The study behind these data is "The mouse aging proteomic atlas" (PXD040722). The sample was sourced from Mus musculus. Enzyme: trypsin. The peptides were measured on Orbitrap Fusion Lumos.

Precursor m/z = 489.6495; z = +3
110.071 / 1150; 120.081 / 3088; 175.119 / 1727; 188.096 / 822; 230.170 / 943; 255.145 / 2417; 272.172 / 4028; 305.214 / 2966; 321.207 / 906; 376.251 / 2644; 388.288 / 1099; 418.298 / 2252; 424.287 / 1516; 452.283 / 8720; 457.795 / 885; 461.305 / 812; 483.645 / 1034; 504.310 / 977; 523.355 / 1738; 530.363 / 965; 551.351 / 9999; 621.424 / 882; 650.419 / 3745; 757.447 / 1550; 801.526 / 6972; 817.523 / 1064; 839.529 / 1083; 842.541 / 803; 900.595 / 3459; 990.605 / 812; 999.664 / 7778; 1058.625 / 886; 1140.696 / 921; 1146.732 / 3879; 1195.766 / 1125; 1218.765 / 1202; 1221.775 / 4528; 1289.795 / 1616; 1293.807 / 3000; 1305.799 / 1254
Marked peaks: 175.119 [y1 +R] | 272.172 [y2 +P] | 817.523 [y4 +P[Oxidation]K[TMTpro]] | 452.283 [b1 +[TMTpro]-F] | 551.351 [b2 +V] | 650.419 [b3 +V] | 1195.766 [b5 +P[Oxidation]K[TMTpro]] | 255.145 [y2-NH3] | 424.287 [a1] | 523.355 [a2] | 483.645 [precursor-H2O^3] | 530.363 [int K[TMTpro]P] | 120.081 [imm F] | 305.214 [intact tag]
Proposed peptide: [TMTpro]-FVVP[Oxidation]K[TMTpro]PR - 0.90
Molecular formula: C57[13C]14H117N13[15N]4O15; Bonds covered: 5 of 6; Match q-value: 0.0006; Taxon: Mus musculus; Observed mass: 1465.927 Da